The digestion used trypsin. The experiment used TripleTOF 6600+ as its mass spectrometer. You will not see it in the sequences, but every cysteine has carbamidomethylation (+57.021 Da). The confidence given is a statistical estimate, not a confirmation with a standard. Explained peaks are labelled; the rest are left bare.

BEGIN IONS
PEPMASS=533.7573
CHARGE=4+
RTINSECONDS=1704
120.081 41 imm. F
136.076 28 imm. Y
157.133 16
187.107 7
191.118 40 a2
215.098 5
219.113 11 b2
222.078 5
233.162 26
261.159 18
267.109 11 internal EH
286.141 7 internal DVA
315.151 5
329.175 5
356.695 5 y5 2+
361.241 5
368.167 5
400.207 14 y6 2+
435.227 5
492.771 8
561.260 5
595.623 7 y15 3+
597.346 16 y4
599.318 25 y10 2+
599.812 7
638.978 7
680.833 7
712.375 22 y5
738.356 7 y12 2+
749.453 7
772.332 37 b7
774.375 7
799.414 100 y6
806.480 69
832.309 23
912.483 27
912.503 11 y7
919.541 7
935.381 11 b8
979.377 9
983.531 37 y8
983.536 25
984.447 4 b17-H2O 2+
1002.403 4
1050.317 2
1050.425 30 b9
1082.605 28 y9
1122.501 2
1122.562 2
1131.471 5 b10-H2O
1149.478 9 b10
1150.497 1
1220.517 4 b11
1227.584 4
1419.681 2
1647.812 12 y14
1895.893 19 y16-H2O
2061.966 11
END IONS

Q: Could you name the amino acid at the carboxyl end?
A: K = lysine.

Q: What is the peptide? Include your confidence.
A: {"AFEHTADYDVAISDFFRK": "99%"}

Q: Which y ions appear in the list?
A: y4, y5, y6, y7, y8, y9, y10, y12, y14 and y15.